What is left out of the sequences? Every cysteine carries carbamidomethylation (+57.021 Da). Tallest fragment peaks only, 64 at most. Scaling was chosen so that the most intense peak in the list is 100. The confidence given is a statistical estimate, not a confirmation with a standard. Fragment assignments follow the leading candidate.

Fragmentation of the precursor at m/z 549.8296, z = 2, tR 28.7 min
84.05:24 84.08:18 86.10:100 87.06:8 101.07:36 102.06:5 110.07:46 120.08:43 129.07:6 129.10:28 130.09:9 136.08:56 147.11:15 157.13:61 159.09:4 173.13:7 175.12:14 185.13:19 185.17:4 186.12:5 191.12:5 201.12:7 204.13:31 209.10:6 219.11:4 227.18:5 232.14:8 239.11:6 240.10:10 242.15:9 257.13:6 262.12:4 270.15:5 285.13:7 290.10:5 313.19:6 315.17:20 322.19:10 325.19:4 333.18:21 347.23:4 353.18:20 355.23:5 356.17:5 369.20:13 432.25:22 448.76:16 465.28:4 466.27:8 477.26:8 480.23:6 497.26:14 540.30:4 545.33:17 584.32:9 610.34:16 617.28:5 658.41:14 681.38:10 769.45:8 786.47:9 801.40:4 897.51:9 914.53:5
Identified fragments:
y1: 147.11
y2: 204.13
y3: 333.18
y4: 432.25
y5: 545.33
y6: 658.41
y7: 786.47
y8: 914.53
b2: 185.13
b3: 313.19
y1-H2O: 129.10
y1-NH3: 130.09
y2-H2O: 186.12
y3-H2O: 315.17
y7-NH3: 769.45
y8-NH3: 897.51
y8-H2O²⁺: 448.76
a2: 157.13
LL internal: 227.18
LQ internal: 242.15
QQ internal: 257.13
QLL internal: 355.23
immonium E-H2O: 84.05
immonium K-NH3: 84.08
immonium L/I: 86.10
immonium Q: 101.07
immonium E: 102.06
Best hit: ALQQLLVEGK (prob. 0.99)
Mods: none
Molecular formula: C49H87N13O15
Intensity explained: 57%
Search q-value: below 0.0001
Protein: Synaptic vesicle membrane protein VAT 1 (EmuJ_000935200, A0A068YH49)
Species: Echinococcus multilocularis
Neutral mass: 1097.645 Da
Stretches of unproven order: A1-L2

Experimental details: The sample comes from Echinococcus multilocularis. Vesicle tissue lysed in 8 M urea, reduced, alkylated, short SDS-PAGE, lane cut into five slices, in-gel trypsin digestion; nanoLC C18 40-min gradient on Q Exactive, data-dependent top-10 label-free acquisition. Sample conditions: material: metacestode vesicle tissue; method: nanoLC C18, Q Exactive, data-dependent label-free. Enzymatic digestion was performed using trypsin. Precursor fragmentation: HCD.